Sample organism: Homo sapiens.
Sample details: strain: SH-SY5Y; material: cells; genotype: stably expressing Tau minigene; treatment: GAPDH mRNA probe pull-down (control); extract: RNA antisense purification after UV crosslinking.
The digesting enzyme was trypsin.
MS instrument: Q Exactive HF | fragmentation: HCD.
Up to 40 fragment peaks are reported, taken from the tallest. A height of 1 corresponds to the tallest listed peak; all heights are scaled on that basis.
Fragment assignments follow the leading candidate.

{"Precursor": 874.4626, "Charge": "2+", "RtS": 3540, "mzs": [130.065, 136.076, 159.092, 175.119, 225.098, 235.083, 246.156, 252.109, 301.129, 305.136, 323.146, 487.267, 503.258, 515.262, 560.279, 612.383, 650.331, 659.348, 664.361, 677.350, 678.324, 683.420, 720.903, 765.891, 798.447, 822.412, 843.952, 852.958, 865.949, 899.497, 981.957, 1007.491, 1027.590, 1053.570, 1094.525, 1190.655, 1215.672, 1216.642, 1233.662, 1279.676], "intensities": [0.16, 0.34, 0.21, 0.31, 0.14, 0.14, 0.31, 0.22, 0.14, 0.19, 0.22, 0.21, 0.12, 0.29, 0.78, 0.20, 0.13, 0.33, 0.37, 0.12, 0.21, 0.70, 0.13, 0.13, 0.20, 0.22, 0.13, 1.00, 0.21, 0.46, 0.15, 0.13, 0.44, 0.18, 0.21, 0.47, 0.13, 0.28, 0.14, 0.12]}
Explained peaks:
y1 +R: 175.119
y5: 612.383
y6 +A: 683.420
y7 +D: 798.447
y8 +T: 899.497
y9 +K: 1027.590
y10 +Y: 1190.655
y11^2+ +H: 664.361
y12^2+ +L: 720.903
p-NH3^2+: 865.949
internal-TLHY: 515.262
immonium Y: 136.076
Peptide call: [+43.0058]-YTLHYKTDAPLNIR
Probability: 60%
Observed mass: 1746.911 Da